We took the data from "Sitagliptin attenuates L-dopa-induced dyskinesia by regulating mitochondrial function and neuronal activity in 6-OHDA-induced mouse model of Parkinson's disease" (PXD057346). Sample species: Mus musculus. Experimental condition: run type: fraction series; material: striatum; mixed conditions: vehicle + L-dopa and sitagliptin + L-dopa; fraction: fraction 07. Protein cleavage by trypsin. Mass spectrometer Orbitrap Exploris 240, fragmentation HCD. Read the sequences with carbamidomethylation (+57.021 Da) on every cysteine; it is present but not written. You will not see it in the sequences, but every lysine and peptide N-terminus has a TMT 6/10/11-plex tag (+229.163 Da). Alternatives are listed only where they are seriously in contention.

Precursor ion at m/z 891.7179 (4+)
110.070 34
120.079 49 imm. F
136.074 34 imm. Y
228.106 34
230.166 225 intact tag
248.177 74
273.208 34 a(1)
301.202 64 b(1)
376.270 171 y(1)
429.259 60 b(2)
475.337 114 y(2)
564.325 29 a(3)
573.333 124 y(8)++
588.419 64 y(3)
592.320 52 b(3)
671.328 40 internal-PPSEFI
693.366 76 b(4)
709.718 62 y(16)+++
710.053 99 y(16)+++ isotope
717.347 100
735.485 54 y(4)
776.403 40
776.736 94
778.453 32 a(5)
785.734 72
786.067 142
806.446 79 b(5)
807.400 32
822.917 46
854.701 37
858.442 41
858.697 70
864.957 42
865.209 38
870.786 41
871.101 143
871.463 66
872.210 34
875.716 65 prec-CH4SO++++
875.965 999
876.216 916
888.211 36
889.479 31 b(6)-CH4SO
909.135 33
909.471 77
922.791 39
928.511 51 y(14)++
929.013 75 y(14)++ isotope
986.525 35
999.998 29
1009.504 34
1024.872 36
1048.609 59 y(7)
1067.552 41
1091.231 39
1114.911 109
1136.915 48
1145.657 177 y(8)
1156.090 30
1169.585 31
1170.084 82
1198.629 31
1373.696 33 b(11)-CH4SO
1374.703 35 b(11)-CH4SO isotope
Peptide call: AQYTLM[Oxidation]AQAVDRDTNRPLEPPSEFIVK 99%
Mods: oxidation on M6 | Explained intensity: 34% | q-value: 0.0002 | Species: Mus musculus | Precursor neutral mass: 3562.842 Da